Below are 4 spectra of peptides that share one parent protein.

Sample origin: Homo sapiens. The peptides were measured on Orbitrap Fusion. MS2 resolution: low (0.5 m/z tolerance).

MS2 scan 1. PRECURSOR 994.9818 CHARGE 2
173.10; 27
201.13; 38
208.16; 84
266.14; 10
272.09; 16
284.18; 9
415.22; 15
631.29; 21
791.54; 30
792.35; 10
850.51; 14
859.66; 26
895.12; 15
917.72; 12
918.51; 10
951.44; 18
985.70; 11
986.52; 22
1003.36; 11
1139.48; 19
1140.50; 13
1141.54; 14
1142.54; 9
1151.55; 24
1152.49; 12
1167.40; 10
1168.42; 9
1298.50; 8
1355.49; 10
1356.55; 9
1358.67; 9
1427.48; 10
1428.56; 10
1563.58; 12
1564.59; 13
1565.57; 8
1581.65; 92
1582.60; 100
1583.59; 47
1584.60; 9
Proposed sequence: SLAK(+8)PETDK(+8)EQDSEMEK(+8) (99%)
Identified fragments: {"173.10": "a2", "201.13": "b2", "266.14": "y2-H2O", "272.09": "b3", "284.18": "y2", "415.22": "y3", "631.29": "y5", "791.54": "y13++", "850.51": "b8", "859.66": "y14++", "895.12": "y15++", "951.44": "y16++", "985.70": "parent-H2O++", "986.52": "b9", "1003.36": "y8", "1139.48": "y9", "1140.50": "y9 iso1", "1355.49": "y11", "1356.55": "y11 iso1", "1358.67": "b12", "1563.58": "y13-H2O", "1564.59": "y13-NH3", "1565.57": "y13-NH3 iso1", "1581.65": "y13", "1582.60": "y13 iso1"}

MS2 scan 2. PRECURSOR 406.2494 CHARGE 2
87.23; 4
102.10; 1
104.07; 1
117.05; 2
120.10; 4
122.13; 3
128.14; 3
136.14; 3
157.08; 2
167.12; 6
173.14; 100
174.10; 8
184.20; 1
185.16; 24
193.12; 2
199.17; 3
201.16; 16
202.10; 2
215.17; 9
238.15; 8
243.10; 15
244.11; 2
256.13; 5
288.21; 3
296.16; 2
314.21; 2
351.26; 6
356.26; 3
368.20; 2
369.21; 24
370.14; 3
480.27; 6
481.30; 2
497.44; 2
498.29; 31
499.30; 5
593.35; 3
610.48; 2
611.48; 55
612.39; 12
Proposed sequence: SLLELAR(+10) (99%)
Identified fragments: {"167.12": "y1-H2O", "173.14": "a2", "185.16": "y1", "201.16": "b2", "238.15": "y2-H2O", "256.13": "y2", "296.16": "b3-H2O", "351.26": "y3-H2O", "369.21": "y3", "370.14": "y3 iso1", "480.27": "y4-H2O", "498.29": "y4", "499.30": "y4 iso1", "593.35": "y5-H2O", "611.48": "y5", "612.39": "y5 iso1"}

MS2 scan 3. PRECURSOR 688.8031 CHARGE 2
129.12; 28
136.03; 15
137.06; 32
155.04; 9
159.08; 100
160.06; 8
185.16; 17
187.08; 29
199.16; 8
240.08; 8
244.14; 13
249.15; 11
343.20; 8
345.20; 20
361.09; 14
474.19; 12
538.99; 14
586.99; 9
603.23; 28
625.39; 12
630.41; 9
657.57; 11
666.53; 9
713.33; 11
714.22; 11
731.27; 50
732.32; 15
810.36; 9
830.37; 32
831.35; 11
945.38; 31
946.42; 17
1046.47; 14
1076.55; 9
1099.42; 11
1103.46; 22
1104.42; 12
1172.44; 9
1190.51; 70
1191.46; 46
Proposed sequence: SVSGTDVQEEC(cam)R(+10) (99%)
Identified fragments: {"159.08": "a2", "185.16": "y1", "187.08": "b2", "345.20": "y2", "474.19": "y3", "586.99": "y10-H2O++", "603.23": "y4", "713.33": "y5-H2O", "714.22": "y5-NH3", "731.27": "y5", "732.32": "y5 iso1", "830.37": "y6", "831.35": "y6 iso1", "945.38": "y7", "946.42": "y7 iso1", "1046.47": "y8", "1103.46": "y9", "1104.42": "y9 iso1", "1172.44": "y10-H2O", "1190.51": "y10", "1191.46": "y10 iso1"}

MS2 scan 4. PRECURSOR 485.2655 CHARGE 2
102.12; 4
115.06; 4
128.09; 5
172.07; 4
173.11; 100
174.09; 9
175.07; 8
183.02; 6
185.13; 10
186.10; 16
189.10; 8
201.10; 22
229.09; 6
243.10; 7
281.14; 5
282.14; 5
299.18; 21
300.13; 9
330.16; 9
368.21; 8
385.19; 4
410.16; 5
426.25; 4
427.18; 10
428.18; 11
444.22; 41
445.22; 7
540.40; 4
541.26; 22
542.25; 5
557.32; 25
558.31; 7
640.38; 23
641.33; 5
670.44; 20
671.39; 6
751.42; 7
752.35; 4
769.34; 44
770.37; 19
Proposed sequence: SIEVIENR(+10) (99%)
Identified fragments: {"173.11": "a2", "183.02": "b2-H2O", "185.13": "y1", "201.10": "b2", "281.14": "y2-H2O", "299.18": "y2", "330.16": "b3", "385.19": "y6++", "410.16": "y3-H2O", "428.18": "y3", "541.26": "y4", "640.38": "y5", "641.33": "y5 iso1", "671.39": "b6", "751.42": "y6-H2O", "769.34": "y6", "770.37": "y6 iso1"}

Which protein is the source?
Nuclear autoantigenic sperm protein (NASP, P49321).

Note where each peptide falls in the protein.
SLLELAR (94-100), SLAKPETDKEQDSEMEK (164-180), SVSGTDVQEECR (244-255), SIEVIENR (610-617).

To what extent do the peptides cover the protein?
They account for 44 of the protein's 788 residues (6%).